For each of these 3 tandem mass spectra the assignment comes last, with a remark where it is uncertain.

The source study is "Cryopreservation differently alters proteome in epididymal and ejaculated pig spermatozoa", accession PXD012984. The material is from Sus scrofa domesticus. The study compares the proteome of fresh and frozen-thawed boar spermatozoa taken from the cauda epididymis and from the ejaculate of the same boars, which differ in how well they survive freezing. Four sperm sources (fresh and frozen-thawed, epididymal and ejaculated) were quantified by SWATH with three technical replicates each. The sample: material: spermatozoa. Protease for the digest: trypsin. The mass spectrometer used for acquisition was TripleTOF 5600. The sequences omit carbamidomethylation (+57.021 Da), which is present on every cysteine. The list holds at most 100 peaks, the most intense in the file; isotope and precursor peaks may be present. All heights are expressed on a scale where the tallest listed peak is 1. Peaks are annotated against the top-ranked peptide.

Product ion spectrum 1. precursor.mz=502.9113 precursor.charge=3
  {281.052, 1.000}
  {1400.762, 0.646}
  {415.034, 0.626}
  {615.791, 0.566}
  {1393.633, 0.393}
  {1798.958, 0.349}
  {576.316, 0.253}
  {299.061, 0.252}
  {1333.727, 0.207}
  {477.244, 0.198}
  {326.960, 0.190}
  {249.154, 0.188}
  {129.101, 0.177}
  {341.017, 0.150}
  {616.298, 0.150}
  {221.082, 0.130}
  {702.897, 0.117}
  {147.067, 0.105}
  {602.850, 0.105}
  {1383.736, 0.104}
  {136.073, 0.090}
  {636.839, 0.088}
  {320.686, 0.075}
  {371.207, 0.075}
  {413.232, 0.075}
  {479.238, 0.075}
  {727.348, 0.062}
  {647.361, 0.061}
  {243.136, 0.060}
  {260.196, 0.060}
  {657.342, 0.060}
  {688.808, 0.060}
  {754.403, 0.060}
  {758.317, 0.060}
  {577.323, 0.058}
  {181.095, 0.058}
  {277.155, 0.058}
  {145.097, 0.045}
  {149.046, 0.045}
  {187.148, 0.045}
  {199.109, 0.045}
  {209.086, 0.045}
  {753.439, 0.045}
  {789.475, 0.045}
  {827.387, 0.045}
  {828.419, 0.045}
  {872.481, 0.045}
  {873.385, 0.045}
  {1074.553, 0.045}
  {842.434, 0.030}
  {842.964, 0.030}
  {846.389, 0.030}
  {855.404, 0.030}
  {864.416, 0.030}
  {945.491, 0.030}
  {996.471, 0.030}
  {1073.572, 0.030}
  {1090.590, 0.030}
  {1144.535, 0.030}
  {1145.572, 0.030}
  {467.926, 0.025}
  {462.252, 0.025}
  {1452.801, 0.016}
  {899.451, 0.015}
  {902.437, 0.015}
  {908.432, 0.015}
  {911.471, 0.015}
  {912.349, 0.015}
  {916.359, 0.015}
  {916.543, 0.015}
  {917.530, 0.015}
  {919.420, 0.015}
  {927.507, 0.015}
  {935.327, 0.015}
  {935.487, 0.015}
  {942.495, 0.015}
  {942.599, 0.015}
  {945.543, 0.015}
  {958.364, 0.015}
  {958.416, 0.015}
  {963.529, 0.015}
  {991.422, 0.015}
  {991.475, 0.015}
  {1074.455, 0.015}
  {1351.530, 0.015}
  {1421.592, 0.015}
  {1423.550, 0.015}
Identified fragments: -
ID: none found

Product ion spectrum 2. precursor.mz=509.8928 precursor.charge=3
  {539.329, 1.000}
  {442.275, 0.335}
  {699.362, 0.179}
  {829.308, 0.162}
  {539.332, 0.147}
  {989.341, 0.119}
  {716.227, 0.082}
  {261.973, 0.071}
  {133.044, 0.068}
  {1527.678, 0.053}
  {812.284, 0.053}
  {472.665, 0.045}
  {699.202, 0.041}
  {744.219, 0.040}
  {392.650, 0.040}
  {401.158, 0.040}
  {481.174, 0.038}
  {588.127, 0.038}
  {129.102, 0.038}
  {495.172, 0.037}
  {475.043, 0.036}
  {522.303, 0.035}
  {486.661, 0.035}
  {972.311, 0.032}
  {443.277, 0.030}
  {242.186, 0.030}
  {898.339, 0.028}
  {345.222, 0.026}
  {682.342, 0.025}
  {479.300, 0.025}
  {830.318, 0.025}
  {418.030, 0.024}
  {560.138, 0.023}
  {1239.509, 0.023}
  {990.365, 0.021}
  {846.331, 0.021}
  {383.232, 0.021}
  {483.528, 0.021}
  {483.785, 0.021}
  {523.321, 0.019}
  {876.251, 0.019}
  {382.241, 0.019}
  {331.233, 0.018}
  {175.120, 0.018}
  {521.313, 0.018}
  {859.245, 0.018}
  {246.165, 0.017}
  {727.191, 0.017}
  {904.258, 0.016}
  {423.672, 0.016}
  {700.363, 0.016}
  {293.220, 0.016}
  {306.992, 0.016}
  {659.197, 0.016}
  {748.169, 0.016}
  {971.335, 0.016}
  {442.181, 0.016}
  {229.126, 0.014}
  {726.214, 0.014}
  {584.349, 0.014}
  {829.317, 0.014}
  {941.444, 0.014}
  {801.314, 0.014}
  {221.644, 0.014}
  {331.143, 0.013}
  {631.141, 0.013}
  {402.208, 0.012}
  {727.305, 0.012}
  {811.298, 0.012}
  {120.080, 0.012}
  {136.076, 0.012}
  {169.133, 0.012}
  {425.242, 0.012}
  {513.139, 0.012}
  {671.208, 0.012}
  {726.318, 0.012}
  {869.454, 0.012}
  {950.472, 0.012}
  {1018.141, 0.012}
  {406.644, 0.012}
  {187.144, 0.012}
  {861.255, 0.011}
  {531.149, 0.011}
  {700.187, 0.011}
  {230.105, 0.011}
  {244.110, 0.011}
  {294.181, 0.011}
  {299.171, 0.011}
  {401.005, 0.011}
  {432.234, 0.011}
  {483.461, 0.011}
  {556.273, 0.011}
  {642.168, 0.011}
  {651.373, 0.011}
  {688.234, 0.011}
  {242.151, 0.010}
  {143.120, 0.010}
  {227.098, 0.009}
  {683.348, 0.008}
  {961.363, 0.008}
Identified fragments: -
ID: no confident match

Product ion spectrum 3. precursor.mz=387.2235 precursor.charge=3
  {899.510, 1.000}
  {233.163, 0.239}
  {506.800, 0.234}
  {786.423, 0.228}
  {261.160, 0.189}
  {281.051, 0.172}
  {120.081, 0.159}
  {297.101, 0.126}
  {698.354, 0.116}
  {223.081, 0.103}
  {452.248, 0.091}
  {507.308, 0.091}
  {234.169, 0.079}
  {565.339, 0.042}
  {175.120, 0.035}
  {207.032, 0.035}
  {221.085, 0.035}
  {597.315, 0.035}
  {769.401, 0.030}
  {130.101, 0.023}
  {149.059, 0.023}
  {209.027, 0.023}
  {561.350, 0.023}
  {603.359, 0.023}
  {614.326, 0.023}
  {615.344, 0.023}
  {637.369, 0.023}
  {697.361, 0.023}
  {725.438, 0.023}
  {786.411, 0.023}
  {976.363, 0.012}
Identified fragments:
175.120,y1 +R
786.423,y7
899.510,y8 +I
506.800,y9 2+ +L
261.160,b2 +FL
603.359,b6
597.315,y5-NH3
698.354,y6-NH3
769.401,y7-NH3
233.163,a2
120.081,immonium F
ID: FLIATGERPR [very likely, 95%]
Calculated mass: 1158.6509 Da